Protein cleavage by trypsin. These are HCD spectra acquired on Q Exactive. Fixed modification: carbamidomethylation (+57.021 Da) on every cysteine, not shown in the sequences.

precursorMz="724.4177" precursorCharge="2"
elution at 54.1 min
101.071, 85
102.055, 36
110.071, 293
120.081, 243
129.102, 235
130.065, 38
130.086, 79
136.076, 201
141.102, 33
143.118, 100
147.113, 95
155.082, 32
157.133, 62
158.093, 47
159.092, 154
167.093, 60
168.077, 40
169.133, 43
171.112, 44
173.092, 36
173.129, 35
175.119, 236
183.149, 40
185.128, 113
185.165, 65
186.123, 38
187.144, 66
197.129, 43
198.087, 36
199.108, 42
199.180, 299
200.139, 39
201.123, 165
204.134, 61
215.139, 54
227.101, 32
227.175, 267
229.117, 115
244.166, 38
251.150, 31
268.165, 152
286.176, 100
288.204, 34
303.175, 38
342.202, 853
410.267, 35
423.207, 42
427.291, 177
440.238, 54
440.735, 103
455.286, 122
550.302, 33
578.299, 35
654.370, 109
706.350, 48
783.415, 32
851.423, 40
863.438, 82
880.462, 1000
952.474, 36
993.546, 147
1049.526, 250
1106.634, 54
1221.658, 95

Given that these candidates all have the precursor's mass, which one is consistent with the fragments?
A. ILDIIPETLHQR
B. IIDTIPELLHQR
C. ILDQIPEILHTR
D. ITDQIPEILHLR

Option A.

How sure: 0.99
Fragment matches: imm(Q) = 101.071, imm(E) = 102.055, imm(H) = 110.071, y1-NH3 = 158.093, y1 = 175.119, int. TL-CO = 187.144, int. TL-H2O = 197.129, int. PE-CO = 199.108, a2 = 199.180, int. LD-CO = 201.123, int. TL = 215.139, int. PE = 227.101, b2 = 227.175, int. LD = 229.117, int. LH = 251.150, y2 = 303.175, b3 = 342.202, y3-NH3 = 423.207, a4 = 427.291, y3 = 440.238, y7++ = 440.735, b4 = 455.286, y5 = 654.370, int. PETLHQ = 706.350, y6 = 783.415, y7-NH3 = 863.438, y7 = 880.462, y8 = 993.546, y9 = 1106.634, y10 = 1221.658